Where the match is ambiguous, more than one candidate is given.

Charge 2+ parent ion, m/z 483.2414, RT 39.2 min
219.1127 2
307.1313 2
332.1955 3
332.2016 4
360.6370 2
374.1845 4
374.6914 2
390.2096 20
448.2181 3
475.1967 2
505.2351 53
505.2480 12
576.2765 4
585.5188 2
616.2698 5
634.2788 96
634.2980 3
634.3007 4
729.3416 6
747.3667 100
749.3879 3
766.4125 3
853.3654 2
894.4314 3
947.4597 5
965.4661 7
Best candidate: AFLEDGSAR [confident, 99%]
Elemental formula: C41H64N12O15
Intensity explained: 84%
Backbone bonds with an ion: 5 of 8
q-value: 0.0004
Peptide ends: one end was not made by the enzyme
Marked peaks:
m/z 219.1127: b2
m/z 332.1955: b3
m/z 374.1845: y7^2
m/z 390.2096: y4
m/z 505.2351: y5
m/z 616.2698: y6-H2O
m/z 634.2788: y6
m/z 747.3667: y7
m/z 894.4314: y8
m/z 965.4661: parent

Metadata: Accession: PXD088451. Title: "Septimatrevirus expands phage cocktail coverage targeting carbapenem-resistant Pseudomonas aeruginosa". Digestion enzyme: trypsin. What were the spectra measured on? timsTOF HT.